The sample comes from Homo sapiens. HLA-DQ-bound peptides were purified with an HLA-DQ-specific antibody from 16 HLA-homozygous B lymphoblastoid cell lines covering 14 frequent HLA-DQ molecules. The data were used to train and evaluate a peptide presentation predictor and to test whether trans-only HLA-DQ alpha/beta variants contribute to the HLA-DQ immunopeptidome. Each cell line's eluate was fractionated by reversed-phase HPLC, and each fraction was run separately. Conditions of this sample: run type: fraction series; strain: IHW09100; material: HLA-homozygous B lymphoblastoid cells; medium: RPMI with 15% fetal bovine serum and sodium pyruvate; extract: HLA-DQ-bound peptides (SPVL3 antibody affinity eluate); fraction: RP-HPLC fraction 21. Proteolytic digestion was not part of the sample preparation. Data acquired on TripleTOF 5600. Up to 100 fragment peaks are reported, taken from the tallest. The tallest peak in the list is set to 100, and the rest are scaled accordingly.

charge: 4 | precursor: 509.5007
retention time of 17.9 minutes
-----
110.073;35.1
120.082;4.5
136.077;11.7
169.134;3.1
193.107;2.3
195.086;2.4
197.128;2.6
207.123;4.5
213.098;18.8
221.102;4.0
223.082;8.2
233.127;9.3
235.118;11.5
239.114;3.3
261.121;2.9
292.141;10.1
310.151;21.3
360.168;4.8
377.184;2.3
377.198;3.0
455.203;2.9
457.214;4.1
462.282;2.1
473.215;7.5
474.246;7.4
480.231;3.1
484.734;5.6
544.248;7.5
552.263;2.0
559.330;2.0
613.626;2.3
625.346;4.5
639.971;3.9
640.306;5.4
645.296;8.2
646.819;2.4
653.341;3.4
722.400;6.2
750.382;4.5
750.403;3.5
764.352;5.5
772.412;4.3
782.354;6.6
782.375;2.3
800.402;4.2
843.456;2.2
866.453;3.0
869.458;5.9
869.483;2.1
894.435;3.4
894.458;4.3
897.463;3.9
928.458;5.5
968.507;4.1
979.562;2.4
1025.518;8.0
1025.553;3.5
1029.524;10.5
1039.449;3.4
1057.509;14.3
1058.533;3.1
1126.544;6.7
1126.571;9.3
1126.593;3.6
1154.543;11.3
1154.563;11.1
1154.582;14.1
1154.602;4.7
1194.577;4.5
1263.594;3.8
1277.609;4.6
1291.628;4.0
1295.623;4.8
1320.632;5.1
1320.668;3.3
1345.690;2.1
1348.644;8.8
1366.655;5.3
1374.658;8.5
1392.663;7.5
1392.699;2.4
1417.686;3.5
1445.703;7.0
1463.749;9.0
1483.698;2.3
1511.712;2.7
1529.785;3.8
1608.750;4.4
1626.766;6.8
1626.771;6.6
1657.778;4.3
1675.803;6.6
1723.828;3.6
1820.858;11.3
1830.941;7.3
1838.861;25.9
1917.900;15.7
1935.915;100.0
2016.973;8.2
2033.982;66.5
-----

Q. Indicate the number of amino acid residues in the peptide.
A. 18 amino acid residues.

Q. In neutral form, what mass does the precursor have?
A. Result 2033.974 Da; calc: (m/z − 1.00728) × 4.

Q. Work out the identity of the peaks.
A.
110.073: H immonium
120.082: F immonium
136.077: Y immonium
169.134: a2
195.086: y2-H2O
197.128: b2
213.098: y2
292.141: y3-H2O
310.151: y3
377.198: internal YGR
455.203: y4-H2O
473.215: y4
474.246: internal PYGR
484.734: y17⁴⁺
544.248: y5
613.626: y16³⁺
645.296: y6
750.403: internal PYGRIY
764.352: y7-H2O
782.354: y7
1039.449: y10
1657.778: y15-H2O
1675.803: y15
1820.858: y16-H2O
1838.861: y16
1917.900: y17-H2O
1935.915: y17

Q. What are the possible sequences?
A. {"VPYGRIYFAGEHTAYPHG": 0.99}